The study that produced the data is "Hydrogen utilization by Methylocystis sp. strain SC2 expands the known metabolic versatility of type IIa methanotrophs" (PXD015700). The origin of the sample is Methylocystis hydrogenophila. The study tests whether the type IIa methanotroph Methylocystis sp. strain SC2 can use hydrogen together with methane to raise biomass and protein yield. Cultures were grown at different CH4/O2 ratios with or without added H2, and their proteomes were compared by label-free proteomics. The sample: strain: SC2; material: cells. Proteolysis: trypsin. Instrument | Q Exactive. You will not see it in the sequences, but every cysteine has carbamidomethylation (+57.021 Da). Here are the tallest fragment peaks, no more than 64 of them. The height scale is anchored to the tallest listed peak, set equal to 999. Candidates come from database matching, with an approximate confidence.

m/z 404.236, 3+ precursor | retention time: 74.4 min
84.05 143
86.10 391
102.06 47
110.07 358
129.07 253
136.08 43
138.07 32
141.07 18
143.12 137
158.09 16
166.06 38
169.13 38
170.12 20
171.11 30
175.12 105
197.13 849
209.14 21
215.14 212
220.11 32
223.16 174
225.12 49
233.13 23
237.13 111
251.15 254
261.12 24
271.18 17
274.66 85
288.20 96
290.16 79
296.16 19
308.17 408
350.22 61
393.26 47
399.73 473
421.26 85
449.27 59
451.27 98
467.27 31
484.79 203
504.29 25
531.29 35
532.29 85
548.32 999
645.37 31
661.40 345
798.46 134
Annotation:
ion	m/z
imm(E-H2O)	84.05
imm(L/I)	86.10
a1	102.06
imm(H)	110.07
imm(Y)	136.08
int AV-CO	143.12
y1-NH3	158.09
int AV	171.11
y1	175.12
int VH-CO	209.14
a2	215.14
int HL-CO	223.16
b2-H2O	225.12
int PY-CO	233.13
int VH	237.13
int HL	251.15
int PY	261.12
y2-NH3	271.18
y4 2+	274.66
y2	288.20
b3-H2O	296.16
int AVH	308.17
int VHL	350.22
y6 2+	399.73
int IAVH	421.26
y7 2+	449.27
y3	451.27
y8 2+	484.79
y4-NH3	531.29
b5-H2O	532.29
y4	548.32
b6-H2O	645.37
y5	661.40
y6	798.46
Call: EIAVHLPYLR (prob. 99%)
Modified residues: none
Formula: C57H91N15O14
Calculated mass: 1209.6870 Da
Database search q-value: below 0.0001